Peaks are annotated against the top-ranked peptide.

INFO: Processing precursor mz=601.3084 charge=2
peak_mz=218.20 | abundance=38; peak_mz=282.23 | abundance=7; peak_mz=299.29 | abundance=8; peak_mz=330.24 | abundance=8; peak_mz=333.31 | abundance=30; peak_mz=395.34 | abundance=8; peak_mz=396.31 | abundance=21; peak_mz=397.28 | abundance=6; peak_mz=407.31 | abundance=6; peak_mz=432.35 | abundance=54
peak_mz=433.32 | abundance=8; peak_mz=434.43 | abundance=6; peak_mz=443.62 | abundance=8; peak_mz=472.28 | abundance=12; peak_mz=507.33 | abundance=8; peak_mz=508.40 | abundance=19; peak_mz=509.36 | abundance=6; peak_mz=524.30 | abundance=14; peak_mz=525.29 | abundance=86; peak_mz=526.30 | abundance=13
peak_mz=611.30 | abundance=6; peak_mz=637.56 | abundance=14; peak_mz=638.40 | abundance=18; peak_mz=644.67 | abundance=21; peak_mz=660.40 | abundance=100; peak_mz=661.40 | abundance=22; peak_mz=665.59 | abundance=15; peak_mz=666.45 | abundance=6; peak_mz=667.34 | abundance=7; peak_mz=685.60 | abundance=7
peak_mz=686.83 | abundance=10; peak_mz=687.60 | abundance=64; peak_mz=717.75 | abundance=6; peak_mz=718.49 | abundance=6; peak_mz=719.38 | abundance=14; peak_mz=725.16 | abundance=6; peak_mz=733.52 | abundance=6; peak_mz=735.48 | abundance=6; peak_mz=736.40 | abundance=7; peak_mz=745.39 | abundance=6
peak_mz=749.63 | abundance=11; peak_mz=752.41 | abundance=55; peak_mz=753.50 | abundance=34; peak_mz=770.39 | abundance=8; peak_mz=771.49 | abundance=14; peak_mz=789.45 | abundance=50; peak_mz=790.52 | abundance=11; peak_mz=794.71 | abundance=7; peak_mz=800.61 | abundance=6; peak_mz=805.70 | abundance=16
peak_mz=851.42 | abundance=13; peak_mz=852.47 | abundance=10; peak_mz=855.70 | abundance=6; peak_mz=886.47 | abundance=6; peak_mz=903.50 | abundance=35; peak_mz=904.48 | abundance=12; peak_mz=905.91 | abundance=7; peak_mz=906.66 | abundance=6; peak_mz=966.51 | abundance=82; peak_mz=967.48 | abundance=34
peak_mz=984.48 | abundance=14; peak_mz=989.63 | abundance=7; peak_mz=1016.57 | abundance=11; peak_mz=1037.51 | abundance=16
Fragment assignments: y(2)+ +AK 218.20, y(3)+ +D 333.31, y(4)+ +V 432.35, y(6)+ +ID 660.40, y(7)+ +E 789.45, y(8)+ +N 903.50, y(9)+ +L 1016.57, b(3)+ +QGL 299.29, b(7)+ 770.39, b(9)+ +VD 984.48, y(7)-H2O+ 771.49, y(8)-NH3+ 886.47, b(3)-NH3+ 282.23, b(4)-NH3+ 396.31, b(5)-H2O+ 524.30, b(5)-NH3+ 525.29, b(6)-NH3+ 638.40, b(7)-H2O+ 752.41, b(8)-H2O+ 851.42, b(9)-H2O+ 966.51, b(10)-H2O+ 1037.51, b(4)-NH3+ M+1 397.28, y(4)+ M+1 433.32, b(5)-NH3+ M+1 526.30, y(6)+ M+1 661.40, b(7)-H2O+ M+1 753.50, y(7)+ M+1 790.52, y(8)+ M+1 904.48, b(9)-H2O+ M+1 967.48
Suggested sequence: QGLNEIDVDAK
Estimated confidence: 0.99
PTMs: none
Molecular formula: C50H84N14O20
Precursor mass error: +3.0 ppm
Matched intensity: 69%
Cleavages seen: 7 of 10
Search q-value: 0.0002
Species: Bdellovibrio bacteriovorus
Neutral mass: 1200.602 Da

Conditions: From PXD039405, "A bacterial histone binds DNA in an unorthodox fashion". Sample conditions: organism: Bdellovibrio bacteriovorus; material: cells; extract: sucrose gradient top fraction (soluble cytosolic proteins); method: LTQ Orbitrap Velos, CID, 120 min stepped gradient. The digestion used trypsin. Fragmentation by CID. MS2 resolution: low (0.5 m/z tolerance).